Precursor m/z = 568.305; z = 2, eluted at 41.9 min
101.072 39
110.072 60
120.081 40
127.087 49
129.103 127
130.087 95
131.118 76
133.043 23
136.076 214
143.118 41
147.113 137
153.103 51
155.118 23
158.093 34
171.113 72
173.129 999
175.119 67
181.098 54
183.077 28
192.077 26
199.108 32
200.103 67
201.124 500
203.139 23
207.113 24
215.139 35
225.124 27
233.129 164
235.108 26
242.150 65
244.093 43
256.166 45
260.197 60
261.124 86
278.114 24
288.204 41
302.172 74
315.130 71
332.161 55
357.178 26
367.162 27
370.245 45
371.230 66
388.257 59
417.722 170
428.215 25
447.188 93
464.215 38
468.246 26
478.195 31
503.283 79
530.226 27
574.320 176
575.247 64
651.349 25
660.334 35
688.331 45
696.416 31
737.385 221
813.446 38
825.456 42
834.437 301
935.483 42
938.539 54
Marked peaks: y1 +K 147.113, y2 +L 260.197, y3 +Q 388.257, y4 +D 503.283, y5 +A 574.320, y6 +Y 737.385, y7 +P 834.437, y7++ 417.722, y8 +T 935.483, y8++ 468.246, b2 +SL 201.124, b3 +T 302.172, y1-H2O 129.103, y1-NH3 130.087, y3-H2O 370.245, y3-NH3 371.230, a2 173.129, int. TP-CO 171.113, int. TP-H2O 181.098, int. TP 199.108, int. YA-CO 207.113, int. LT 215.139, int. PY-CO 233.129, int. YA 235.108, int. QL 242.150, int. DQ 244.093, int. PY 261.124, int. ADQ 315.130, int. PYA 332.161, int. DQL 357.178, int. ADQL 428.215, int. PYAD 447.188, int. YADQ 478.195, int. PYADQ 575.247, int. PYADQL 688.331, Imm-Q 101.072, Imm-Y 136.076
Call: SLTPYADQLK [0.99]
Modifications: none; Chemical formula: C51H82N12O17; Explained intensity: 81%; Cleavages seen: 8 of 9; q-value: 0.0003; Protein: Apolipoprotein A-IV (APOA4, F6RZ27); Protein positions: 181-190; Measured neutral mass: 1134.595 Da; Termini: one end was not made by the enzyme; Order not shown by the fragments: S1-L2

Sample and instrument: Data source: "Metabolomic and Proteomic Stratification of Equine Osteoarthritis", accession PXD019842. The biological material was derived from Equus caballus. Experimental condition: material: synovial fluid; extract: ProteoMiner depleted. The peptides result from digestion with trypsin. These spectra were measured on Q Exactive.